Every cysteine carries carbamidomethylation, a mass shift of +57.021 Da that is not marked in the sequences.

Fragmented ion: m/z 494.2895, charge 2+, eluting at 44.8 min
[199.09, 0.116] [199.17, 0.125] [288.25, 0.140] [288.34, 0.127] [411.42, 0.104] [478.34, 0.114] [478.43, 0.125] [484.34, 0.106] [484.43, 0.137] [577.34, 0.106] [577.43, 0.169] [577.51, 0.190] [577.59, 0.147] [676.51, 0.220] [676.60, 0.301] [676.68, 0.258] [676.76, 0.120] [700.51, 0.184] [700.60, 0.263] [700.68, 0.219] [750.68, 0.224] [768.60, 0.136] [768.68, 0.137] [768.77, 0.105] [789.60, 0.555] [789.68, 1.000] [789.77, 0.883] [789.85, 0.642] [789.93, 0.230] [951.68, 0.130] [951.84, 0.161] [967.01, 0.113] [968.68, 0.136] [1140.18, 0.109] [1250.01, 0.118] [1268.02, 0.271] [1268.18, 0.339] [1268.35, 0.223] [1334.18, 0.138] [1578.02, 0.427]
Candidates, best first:
#1 VVIVVSDEK (fair)
Peak annotations: 199.17 b2, 411.42 b4, 478.43 y4, 577.51 y5, 676.60 y6, 789.68 y7

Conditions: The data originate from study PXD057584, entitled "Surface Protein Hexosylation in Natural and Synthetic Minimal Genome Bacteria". Species listed for the study: Mycoplasmoides genitalium G37 and Mycoplasma mycoides subsp. capri str. GM12. The sample: strain: JCVI-Syn3A; material: membrane-enriched cell fraction; genotype: synthetic minimal genome; medium: SP4 medium with 3 mg/mL maltose; time: stationary phase; extract: trypsin/Lys-C digest, C18 cleanup. The proteins were cleaved with trypsin. Instrument of acquisition: LTQ Orbitrap Velos Pro. The fragment scans are low resolution (about ±0.5 m/z).